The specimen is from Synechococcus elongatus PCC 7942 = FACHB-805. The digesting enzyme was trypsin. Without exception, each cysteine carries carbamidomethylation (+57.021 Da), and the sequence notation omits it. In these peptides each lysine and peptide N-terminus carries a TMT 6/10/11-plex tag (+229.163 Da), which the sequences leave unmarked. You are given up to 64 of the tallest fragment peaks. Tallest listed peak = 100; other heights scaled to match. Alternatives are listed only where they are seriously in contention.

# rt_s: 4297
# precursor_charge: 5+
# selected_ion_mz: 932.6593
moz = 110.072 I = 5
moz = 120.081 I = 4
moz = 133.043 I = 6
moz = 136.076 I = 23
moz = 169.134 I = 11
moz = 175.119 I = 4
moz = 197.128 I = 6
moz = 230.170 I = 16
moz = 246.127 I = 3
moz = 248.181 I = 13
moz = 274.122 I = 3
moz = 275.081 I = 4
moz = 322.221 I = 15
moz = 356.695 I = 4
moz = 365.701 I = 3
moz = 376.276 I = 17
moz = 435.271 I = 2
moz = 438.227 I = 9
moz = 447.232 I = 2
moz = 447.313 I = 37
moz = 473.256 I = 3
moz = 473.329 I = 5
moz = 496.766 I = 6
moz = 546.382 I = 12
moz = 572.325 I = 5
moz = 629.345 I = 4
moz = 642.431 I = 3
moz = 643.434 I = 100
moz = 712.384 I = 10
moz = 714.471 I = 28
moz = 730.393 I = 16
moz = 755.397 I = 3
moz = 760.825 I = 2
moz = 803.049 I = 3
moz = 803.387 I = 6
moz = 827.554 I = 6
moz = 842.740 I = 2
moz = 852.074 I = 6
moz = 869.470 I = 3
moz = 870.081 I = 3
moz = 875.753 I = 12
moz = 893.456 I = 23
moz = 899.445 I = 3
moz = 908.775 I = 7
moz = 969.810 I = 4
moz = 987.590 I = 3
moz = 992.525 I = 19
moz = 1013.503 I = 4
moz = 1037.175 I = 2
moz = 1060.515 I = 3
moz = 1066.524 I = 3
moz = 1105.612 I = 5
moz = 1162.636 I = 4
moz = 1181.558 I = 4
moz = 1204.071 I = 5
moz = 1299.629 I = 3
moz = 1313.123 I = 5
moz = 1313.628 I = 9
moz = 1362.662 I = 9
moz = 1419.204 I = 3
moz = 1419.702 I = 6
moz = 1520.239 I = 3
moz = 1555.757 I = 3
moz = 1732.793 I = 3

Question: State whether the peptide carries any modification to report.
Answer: None.

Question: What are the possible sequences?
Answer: GEGVGTYVIGVNDSEYRHEDFAVISNASCTTNCLAPVAK [0.99]

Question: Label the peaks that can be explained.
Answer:
| m/z | ion |
|---|---|
| 110.072 | Imm-H |
| 120.081 | Imm-F |
| 133.043 | Imm-C(cam) |
| 136.076 | Imm-Y |
| 169.134 | internal PV-CO |
| 197.128 | internal PV |
| 230.170 | cleaved tag |
| 246.127 | internal CL-CO |
| 274.122 | internal CL |
| 275.081 | internal NC |
| 322.221 | y4++ |
| 376.276 | y1 |
| 447.313 | y2 |
| 473.256 | b3 |
| 546.382 | y3 |
| 572.325 | b4 |
| 629.345 | b5 |
| 643.434 | y4 |
| 712.384 | b6-H2O |
| 714.471 | y5 |
| 730.393 | b6 |
| 803.049 | b20+++ |
| 803.387 | b20+++ iso1 |
| 827.554 | y6 |
| 852.074 | b21+++ |
| 875.753 | b22+++ |
| 893.456 | b7 |
| 908.775 | b23+++ |
| 987.590 | y7 |
| 992.525 | b8 |
| 1013.503 | b17++ |
| 1037.175 | b27+++ |
| 1105.612 | b9 |
| 1162.636 | b10 |
| 1204.071 | b20++ |
| 1313.123 | b22++ |
| 1313.628 | b22++ iso1 |
| 1362.662 | b23++ |
| 1419.204 | b24++ |
| 1419.702 | b24++ iso1 |

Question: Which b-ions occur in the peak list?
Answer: b3, b4, b5, b6, b7, b8, b9, b10, b17, b20, b21, b22, b23, b24 and b27.

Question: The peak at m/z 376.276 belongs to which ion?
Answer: m/z 376.276 is due to y1, that is, the last residue (K), charge 1+.

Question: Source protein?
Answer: Glyceraldehyde-3-phosphate dehydrogenase (gap2, Q9R6W2), residues 127 to 165 (not unique: other genes encoding it, 1).

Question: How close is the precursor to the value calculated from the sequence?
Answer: The theoretical m/z is 932.6630, which gives an error of -4.0 ppm.